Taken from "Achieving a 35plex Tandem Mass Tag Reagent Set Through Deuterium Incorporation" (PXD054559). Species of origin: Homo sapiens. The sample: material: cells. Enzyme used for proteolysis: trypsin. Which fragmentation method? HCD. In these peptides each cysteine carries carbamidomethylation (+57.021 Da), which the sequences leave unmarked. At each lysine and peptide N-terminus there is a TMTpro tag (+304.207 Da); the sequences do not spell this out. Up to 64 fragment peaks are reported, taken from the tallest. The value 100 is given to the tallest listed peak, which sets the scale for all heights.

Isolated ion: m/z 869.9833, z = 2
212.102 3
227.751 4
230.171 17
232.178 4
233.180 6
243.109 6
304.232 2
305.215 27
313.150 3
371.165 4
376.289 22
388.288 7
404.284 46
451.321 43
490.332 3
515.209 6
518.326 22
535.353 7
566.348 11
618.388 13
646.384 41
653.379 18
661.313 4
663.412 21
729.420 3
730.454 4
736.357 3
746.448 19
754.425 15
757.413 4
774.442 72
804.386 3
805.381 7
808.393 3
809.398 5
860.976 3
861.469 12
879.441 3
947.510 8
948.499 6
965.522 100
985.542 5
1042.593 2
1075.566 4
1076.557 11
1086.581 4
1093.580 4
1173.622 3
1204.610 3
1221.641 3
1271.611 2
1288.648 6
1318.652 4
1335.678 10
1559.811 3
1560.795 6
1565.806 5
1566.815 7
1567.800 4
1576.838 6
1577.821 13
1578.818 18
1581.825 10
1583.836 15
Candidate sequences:
1. VNQQPNTSDK (99%)
Modified residues: only the fixed ones
Monoisotopic mass: 1737.9507 Da
Precursor error: +0.8 ppm
Matched intensity: 74%
Bonds covered: 8 of 9
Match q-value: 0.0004
Residues the ladder does not order: P5-N6
Matched peaks: PN internal 212.102 | NQ internal 243.109 | tag ion 305.215 | PNT internal 313.150 | NQQ internal 371.165 | a1 376.289 | b1 404.284 | y1 451.321 | a2 490.332 | PNTSD internal 515.209 | b2 518.326 | y2 566.348 | a3 618.388 | b3 646.384 | y3 653.379 | a4 746.448 | y4 754.425 | b4-NH3 757.413 | b4 774.442 | prec-H2O(2+) 860.976 | prec-NH3(2+) 861.469 | y6-H2O 947.510 | y6-NH3 948.499 | y6 965.522 | b6 985.542 | y7-H2O 1075.566 | y7-NH3 1076.557 | b7 1086.581 | y7 1093.580 | b8 1173.622 | y8-NH3 1204.610 | y8 1221.641 | b9-NH3 1271.611 | b9 1288.648 | y9-NH3 1318.652 | y9 1335.678